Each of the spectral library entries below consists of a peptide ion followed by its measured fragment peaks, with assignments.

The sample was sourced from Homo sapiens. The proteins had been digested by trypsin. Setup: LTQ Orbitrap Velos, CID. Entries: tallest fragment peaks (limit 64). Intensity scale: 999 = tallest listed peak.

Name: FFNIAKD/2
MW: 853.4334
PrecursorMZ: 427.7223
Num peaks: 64
129.103 23
175.120 19
194.082 21
200.140 39 int AK
201.124 14
211.109 68
228.136 137 int NI
229.157 12
243.020 12
261.030 205
262.142 75 y_2
265.024 29
267.151 541 a_2
273.030 23
279.041 17
285.157 22
291.040 23
295.146 261 b_2
299.174 14 int NIA
303.039 14
321.051 210
333.052 51
333.179 182 y_3
335.219 13
351.061 40
352.692 12 b_6-NH3++
356.233 19
361.209 54 b_6++
367.198 11
370.699 76
370.875 12
370.949 82
371.101 49
371.242 40
371.570 12
377.205 36
377.711 38
381.073 96
384.228 29
406.229 13
409.189 107 b_3
412.873 18
417.732 14
418.191 16
418.235 60
418.726 117 precursor-H2O++
419.214 97 precursor-NH3++
420.910 14
446.264 140 y_4
469.257 65
494.279 66 a_4
522.275 88 b_4
543.277 30 y_5-NH3
548.297 19
560.308 999 y_5
565.316 30 a_5
568.328 19
576.283 54 b_5-NH3
593.311 145 b_5
625.350 322
669.435 19
707.377 86 y_6
718.351 13
721.407 92 b_6
ID confidence: very likely, 90%

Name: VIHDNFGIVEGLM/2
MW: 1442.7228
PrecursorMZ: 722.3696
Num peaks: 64
263.142 38 y_2
286.140 91 int VEG
300.155 44 int EGL
320.163 60 y_3
371.229 75
399.223 103 int GIVE
431.197 45 y_4-H2O
449.206 193 y_4
498.268 58 b_9++
533.252 43
534.761 32
541.767 122
548.275 261 y_5
548.792 29
562.791 46 b_10++
568.789 31
569.330 37
573.785 34
577.305 100
579.287 58 b_5
582.298 64 b_11-H2O++
582.789 151 b_11-NH3++
584.310 76
589.305 29
589.797 79
591.301 653 b_11++
596.822 93
598.310 216
624.836 35
625.333 145
630.323 41
633.846 457
638.837 81 b_12-H2O++
639.333 221 b_12-NH3++
647.843 512 b_12++
713.369 29 precursor-H2O++
778.084 42
778.420 40
783.378 81 b_7
865.444 26 y_8
868.475 32
878.449 30 b_8-H2O
879.438 51 b_8-NH3
882.444 28
896.462 999 b_8
915.996 36
916.498 54
953.482 35
964.523 49
977.515 28 b_9-H2O
995.530 669 b_9
1025.493 28
1063.589 35
1064.513 27
1065.482 28
1066.569 43
1068.506 43
1082.527 97
1124.573 388 b_10
1147.617 33
1164.578 39 b_11-NH3
1181.594 584 b_11
1195.603 66
1294.677 102 b_12
ID confidence: near certain, 99%

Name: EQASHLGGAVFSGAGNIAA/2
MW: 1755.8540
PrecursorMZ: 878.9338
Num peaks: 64
370.554 999
370.888 715
371.100 148
371.224 199
697.859 50
725.369 48
733.839 51 b_16-NH3++
742.350 144 b_16++
749.356 49
755.372 52
758.337 69
758.841 91
776.381 54
777.341 58
781.378 86
784.885 68
787.402 54
789.888 338 b_17-H2O++
798.889 459 b_17++
804.391 64
807.402 135 y_9
814.401 123 y_18++
816.887 61
820.408 77
825.404 106 b_18-H2O++
825.903 181 b_18-NH3++
828.055 46
830.922 46
834.414 245 b_18++
846.438 83
847.426 81
847.916 52
851.391 57 b_9
852.109 47
853.280 103
856.428 72
856.900 48
857.091 82
857.748 62
860.411 70
861.415 106
863.405 51
864.420 60
866.750 66
867.083 67
867.402 66
869.430 83
869.898 87
870.419 62 precursor-NH3++
903.453 72
904.445 62
932.458 88 b_10-H2O
950.465 178 b_10
979.513 72
1066.521 52
1079.515 95 b_11-H2O
1097.536 148 b_11
1166.557 69 b_12-H2O
1184.568 48 b_12
1185.567 52 b_12 M+1
1203.544 51
1266.598 72
1312.614 75 b_14
1313.633 54
ID confidence: near certain, 99%

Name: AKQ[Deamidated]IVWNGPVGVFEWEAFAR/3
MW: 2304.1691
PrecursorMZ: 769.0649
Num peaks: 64
371.106 85
393.229 114 y_3
464.263 247 y_4
528.252 161 y_8++
541.332 199 b_5
593.308 317 y_5
611.851 139
617.343 80 b_12-NH3++
625.843 59 b_12++
685.393 81
690.865 91 b_13-NH3++
693.342 105
697.370 87
699.376 131 b_13++
700.369 94
704.353 193 y_12++
710.355 107
714.369 85
725.185 60
727.409 188 b_6
732.863 165 y_13++
733.374 101
734.132 90
740.382 95
748.047 77
751.401 121
754.384 101
755.386 108 b_14-NH3++
756.707 75
757.379 184
779.382 973 y_6
790.379 93
848.430 93 b_15-NH3++
856.938 124 b_15++
857.434 147 b_15++ M+1
872.121 59
874.400 60 y_15-NH3++
882.926 522 y_15++
886.697 61
890.415 63 y_7-H2O
895.457 62
908.421 650 y_7
914.469 71
917.509 95
921.461 177 b_16++
924.442 92
932.451 185 y_16++
948.459 93 b_17-NH3++
956.979 251 b_17++
966.507 96
1030.505 169 b_18++
1038.516 59
1045.047 90
1055.492 999 y_8
1066.030 110 b_19++
1094.583 163 b_10
1102.548 82
1154.548 93 y_9
1167.005 63
1211.573 203 y_10
1243.532 68
1250.687 227 b_12
1251.666 99
1526.773 91 b_14
ID confidence: very likely, 95%

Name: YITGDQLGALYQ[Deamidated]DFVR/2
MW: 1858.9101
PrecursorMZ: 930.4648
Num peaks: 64
378.207 14 b_3
402.167 13
421.256 59 y_3
497.235 26
498.227 17
501.275 15
515.246 32
532.240 21 b_5-H2O
536.284 86 y_4
550.249 35 b_5
625.293 28
629.333 15
633.291 14
643.298 24
646.836 14 y_11-H2O++
647.315 18 y_5-H2O
660.300 60 b_6-H2O
661.290 26 b_6-NH3
665.326 203 y_5
678.311 65 b_6
738.377 22
739.371 14
746.370 25
756.380 42
763.398 31 a_7
773.383 100 b_7-H2O
783.379 42 y_14-H2O++
783.883 49 y_14-NH3++
789.350 13
791.394 142 b_7
792.391 274 y_14++
827.403 23
828.389 568 y_6
830.408 34 b_8-H2O
831.401 18
848.417 44 b_8
884.420 19
901.441 86 b_9-H2O
912.452 17
912.956 31
913.447 20
919.453 78 b_9
921.460 41 precursor-H2O++
941.474 346 y_7
1012.510 208 y_8
1032.536 111 b_10
1048.498 17
1068.549 37
1069.532 999 y_9
1177.579 23
1178.599 22
1181.625 16
1182.616 304 y_10
1195.600 60 b_11
1208.632 17
1293.642 33 y_11-NH3
1310.676 108 y_11
1324.645 37 b_12
1425.705 39 y_12
1439.669 24 b_13
1440.693 20
1482.726 103 y_13
1583.770 104 y_14
1685.812 23 b_15
ID confidence: near certain, 99%